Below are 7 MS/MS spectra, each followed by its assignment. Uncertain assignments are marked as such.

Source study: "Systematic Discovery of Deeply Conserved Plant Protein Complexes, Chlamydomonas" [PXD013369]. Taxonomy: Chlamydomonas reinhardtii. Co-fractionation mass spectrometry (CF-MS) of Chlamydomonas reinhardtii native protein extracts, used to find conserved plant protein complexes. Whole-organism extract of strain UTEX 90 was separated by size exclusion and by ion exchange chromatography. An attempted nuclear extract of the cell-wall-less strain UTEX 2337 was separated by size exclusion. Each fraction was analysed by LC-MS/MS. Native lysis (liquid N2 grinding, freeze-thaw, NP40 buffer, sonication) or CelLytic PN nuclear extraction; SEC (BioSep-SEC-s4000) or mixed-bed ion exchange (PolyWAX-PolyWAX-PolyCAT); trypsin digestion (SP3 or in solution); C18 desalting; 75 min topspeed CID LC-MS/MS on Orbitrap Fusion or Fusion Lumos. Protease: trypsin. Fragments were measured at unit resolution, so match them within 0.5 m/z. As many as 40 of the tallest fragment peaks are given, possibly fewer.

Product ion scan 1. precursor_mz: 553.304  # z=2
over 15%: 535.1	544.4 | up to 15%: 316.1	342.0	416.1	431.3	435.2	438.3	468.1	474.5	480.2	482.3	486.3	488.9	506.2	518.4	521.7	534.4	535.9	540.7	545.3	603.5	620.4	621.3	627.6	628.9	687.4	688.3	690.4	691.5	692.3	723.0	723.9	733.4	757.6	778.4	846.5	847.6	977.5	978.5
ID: EDKINAFIR, probable, 95%
Interpreted peaks:
620.4 → y5
733.4 → y6
431.3 → y7++
488.9 → y8++
544.4 → prec-H2O++
621.3 → y5 isotope

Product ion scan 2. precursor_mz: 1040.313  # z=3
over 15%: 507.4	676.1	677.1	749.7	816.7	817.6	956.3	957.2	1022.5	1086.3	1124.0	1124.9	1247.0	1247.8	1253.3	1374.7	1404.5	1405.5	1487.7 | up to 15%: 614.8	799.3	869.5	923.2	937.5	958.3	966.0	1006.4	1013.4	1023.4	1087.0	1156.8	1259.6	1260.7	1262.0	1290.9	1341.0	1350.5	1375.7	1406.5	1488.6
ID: unknown

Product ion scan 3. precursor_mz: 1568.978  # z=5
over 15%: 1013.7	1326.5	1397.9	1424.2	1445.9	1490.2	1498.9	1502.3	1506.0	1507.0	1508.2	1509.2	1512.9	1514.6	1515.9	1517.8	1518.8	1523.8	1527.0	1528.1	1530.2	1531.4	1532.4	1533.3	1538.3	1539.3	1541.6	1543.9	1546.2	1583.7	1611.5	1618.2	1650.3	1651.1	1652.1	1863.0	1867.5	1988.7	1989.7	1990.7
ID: unknown

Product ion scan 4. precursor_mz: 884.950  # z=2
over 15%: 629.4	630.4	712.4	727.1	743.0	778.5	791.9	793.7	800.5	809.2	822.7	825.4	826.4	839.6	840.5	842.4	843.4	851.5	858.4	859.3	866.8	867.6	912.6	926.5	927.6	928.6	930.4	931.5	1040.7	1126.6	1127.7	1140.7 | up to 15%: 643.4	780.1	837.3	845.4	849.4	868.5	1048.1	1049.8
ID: DLDDALSISPLPGGGWR, probable, 85%
Interpreted peaks:
629.4 → y6
839.6 → y8
926.5 → y9
1126.6 → y11
643.4 → b6
843.4 → b8
930.4 → b9
1140.7 → b11
712.4 → b7-H2O
825.4 → b8-H2O
630.4 → y6 isotope
826.4 → b8-H2O isotope
840.5 → y8 isotope
927.6 → y9 isotope
931.5 → b9 isotope
1127.7 → y11 isotope

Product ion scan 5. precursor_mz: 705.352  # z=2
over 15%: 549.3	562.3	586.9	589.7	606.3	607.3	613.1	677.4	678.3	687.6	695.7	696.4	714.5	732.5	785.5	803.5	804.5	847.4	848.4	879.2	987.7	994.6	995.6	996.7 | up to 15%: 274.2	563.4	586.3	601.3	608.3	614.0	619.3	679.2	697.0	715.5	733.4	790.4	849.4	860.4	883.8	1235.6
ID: no confident match

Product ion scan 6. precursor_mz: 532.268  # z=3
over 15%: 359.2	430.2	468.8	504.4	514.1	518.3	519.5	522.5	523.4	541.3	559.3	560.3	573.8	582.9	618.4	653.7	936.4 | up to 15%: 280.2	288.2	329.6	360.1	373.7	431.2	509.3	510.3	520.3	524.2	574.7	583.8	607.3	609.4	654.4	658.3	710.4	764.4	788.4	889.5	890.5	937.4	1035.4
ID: KGNEYTAGDVEAALR picked at isotope +1, probable, 90%
Interpreted peaks:
288.2 → y2
359.2 → y3
430.2 → y4
559.3 → y5
280.2 → y5++
658.3 → y6
329.6 → y6++
764.4 → b7
936.4 → b9
468.8 → b9++
1035.4 → b10
518.3 → b10++
582.9 → b11++
618.4 → b12++
653.7 → b13++
710.4 → b14++
541.3 → y5-H2O
373.7 → b7-H2O++
509.3 → b10-H2O++
573.8 → b11-H2O++
609.4 → b12-H2O++
360.1 → y3 isotope
431.2 → y4 isotope
560.3 → y5 isotope
937.4 → b9 isotope

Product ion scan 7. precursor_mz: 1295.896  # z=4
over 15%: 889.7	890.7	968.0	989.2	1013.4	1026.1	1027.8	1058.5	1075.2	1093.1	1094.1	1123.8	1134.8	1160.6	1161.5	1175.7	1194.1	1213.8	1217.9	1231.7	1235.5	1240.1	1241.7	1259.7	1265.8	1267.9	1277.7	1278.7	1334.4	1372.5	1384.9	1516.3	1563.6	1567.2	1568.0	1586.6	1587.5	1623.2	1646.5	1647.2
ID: not identified